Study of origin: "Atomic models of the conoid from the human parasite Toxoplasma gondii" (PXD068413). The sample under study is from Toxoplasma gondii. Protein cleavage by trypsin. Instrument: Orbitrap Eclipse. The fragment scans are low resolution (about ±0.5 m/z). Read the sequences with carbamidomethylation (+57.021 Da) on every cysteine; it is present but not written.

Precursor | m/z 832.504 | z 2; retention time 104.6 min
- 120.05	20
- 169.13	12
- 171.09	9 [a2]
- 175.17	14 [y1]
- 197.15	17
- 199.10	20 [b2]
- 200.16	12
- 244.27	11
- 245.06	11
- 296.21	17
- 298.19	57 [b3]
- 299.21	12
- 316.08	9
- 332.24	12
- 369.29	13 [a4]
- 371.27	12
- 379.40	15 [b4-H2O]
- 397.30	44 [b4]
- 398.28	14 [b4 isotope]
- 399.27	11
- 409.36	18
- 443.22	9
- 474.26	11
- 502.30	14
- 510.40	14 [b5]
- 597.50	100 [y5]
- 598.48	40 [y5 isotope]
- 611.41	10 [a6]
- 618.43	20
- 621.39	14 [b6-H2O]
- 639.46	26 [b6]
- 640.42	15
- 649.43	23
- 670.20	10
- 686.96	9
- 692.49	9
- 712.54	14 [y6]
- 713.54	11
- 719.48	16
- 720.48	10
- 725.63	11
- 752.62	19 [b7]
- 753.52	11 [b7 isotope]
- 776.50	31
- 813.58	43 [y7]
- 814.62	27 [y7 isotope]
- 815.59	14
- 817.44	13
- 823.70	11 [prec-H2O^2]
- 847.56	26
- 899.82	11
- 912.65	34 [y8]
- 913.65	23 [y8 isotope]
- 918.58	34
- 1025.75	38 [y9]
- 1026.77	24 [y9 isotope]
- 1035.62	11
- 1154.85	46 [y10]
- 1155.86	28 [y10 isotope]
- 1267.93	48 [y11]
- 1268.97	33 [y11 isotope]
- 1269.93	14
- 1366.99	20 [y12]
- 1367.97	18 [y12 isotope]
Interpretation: TPVVLELVTDPVILR [99%]
Modified residues: none
Elemental formula: C77H134N18O22
Calculated mass: 1662.9920 Da
Matched intensity: 63%
Bonds covered: 10 of 14
Source protein: Dense granule protein GRA12 (TGME49_275860, S8GJ92)
Species: Toxoplasma gondii
Precursor neutral mass: 1662.993 Da